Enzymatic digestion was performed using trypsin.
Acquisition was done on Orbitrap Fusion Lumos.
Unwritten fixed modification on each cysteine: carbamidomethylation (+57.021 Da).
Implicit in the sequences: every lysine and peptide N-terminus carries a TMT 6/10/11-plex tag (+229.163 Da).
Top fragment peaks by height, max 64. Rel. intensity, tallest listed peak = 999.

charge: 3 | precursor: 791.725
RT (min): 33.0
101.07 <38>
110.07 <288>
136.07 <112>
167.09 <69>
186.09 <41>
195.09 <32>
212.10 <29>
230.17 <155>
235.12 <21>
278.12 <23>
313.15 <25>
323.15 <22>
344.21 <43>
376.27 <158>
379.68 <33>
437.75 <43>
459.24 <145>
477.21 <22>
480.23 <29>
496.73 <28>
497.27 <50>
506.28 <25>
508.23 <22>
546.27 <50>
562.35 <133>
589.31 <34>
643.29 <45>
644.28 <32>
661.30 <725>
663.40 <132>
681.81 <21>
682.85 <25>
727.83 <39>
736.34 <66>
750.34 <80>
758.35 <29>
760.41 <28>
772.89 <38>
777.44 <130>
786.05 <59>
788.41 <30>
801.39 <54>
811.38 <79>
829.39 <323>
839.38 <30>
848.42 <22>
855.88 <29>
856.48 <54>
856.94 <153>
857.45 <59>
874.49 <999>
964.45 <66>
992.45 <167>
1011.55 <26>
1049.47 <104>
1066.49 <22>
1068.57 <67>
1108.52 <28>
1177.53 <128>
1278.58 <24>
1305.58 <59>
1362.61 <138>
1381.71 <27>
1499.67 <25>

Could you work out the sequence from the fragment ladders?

Neutral mass 2372.153 Da (precursor m/z 791.725, 3+).

y-ion ladder, read starting at the C-terminus, from H2O plus a proton (19.018):
y1 376.27: +357.25 = K(+229.16)
y2 562.35: +186.08 = W
y3 663.40: +101.05 = T
y4 777.44: +114.04 = N
y5 874.49: +97.05 = P
y6 1011.55: +137.06 = H
y7 1068.57: +57.02 = G
y ion 1381.71: +313.14 = a gap, left open
End of the y ladder to MH+: 991.45 = a gap, left open

Take a proton (1.007) as the start and read the b series from the N-terminus:
b1 344.21: +343.20 = N with the terminal +229.16
b2 459.24: +115.03 = D
b3 546.27: +87.03 = S
b4 661.30: +115.03 = D
b5 758.35: +97.05 = P
b6 829.39: +71.04 = A
b7 992.45: +163.06 = Y
b8 1049.47: +57.02 = G
b9 1177.53: +128.06 = Q
b10 1305.58: +128.05 = Q
b11 1362.61: +57.03 = G
b12 1499.67: +137.06 = H

The matched peptide is NDSDPAYGQQGHPNTWK, calculated mass 2372.155 Da.

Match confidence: almost certain
Annotation: Q immonium = 101.07, H immonium = 110.07, Y immonium = 136.07, internal GH-CO = 167.09, internal GQ = 186.09, internal GH = 195.09, internal PN = 212.10, tag ion = 230.17, internal HP = 235.12, internal PNT = 313.15, internal QGH = 323.15, b1 = 344.21, y1 = 376.27, y5(2+) = 437.75, b2 = 459.24, internal YGQQ = 477.21, y6-H2O(2+) = 497.27, y6(2+) = 506.28, b3 = 546.27, y2 = 562.35, b4-H2O = 643.29, b4-NH3 = 644.28, b4 = 661.30, y3 = 663.40, y10-NH3(2+) = 682.85, b12(2+) = 750.34, b5 = 758.35, y11(2+) = 772.89, y4 = 777.44, precursor-NH3(3+) = 786.05, a6 = 801.39, b6-H2O = 811.38, b6 = 829.39, y13-NH3(2+) = 848.42, b14(2+) = 855.88, y5-H2O = 856.48, y13(2+) = 856.94, y5 = 874.49, a7 = 964.45, b7 = 992.45, y6 = 1011.55, b8 = 1049.47, y7 = 1068.57, b9 = 1177.53, b10 = 1305.58, b11 = 1362.61, y10 = 1381.71, b12 = 1499.67